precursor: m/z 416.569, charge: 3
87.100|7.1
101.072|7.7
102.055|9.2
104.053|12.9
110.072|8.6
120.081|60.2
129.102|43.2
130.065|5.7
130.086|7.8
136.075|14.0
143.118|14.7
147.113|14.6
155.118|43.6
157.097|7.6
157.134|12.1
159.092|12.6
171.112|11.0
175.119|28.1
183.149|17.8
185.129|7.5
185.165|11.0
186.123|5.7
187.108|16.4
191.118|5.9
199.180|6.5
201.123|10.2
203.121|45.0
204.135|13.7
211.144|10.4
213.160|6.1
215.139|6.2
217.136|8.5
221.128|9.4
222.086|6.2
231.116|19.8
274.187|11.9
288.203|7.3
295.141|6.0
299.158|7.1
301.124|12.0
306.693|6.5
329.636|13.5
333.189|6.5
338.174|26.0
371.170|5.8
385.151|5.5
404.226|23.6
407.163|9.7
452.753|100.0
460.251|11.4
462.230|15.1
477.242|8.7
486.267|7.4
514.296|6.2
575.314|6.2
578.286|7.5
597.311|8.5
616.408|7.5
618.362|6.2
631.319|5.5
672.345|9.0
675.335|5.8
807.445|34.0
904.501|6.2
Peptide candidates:
#1 VMLPPLHGEVR - 0.99
Modified residues: none
Explained intensity: 36%
Peaks accounted for: y8++ 452.753; a2+ 203.121; y7+ 807.445; y1+ 175.119; y7++ 404.226; b2+ 231.116; imm M 104.053; y2+ 274.187; y4+ 460.251; imm E 102.055; imm H 110.072; y5+ 597.311; y5++ 299.158; y8+ 904.501; int PPLHGE 631.319

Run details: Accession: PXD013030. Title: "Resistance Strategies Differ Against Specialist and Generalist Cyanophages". Protease: trypsin. The mass spectrometer used was Q Exactive, with HCD as the fragmentation method.